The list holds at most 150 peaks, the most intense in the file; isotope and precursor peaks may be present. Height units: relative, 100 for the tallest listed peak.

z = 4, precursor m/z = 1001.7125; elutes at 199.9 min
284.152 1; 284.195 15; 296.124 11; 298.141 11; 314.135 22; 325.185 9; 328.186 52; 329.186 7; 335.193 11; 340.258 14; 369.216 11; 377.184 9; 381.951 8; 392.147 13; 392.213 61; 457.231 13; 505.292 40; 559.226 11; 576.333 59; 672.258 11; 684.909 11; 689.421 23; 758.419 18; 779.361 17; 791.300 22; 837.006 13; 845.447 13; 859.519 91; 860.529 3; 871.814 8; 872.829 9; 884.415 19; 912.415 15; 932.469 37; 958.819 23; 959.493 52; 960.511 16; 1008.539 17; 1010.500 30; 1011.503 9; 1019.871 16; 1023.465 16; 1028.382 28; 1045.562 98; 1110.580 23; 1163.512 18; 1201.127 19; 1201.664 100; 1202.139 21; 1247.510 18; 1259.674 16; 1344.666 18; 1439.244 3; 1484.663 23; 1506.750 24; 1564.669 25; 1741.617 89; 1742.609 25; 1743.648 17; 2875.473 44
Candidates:
1. HTDSYSC[Carbamidomethyl]HQSSAYGC[Carbamidomethyl]PESPSALAFDEFLGLLAIGTSK [0.90]
Monoisotopic mass: 4002.8040 Da; Precursor mass error: +4.2 ppm; Share of listed intensity explained: 35%; Bond coverage: 9 of 36; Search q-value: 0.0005; Protein match: LLGL domain-containing protein (A0A5K4FD99); Species: Schistosoma mansoni; Neutral mass: 4002.821 Da; Order taken from the database: H1-G14, P16-A23, F24-L28, G29-L30, T35-K37
Interpreted peaks: y_3 +TSK (335.193), y_4 +G (392.213), y_5 +I (505.292), y_6 +A (576.333), y_7 +L (689.421), y_9 +GL (859.519), b_14 2+ (791.300), b_15 +C[Carbamidomethyl] (1741.617), b_23 2+ (1247.510), b_12-H2O 2+ (672.258), internal LGL (284.195), internal PES-H2O (296.124), internal PES (314.135), internal FDE (392.147), y_9 isotope (860.529), b_15 isotope (1742.609)

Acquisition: Sample: Schistosoma mansoni. Sample details: material: male head; time: adult, 45 days after mouse infection; sex: male. Proteins were digested with trypsin.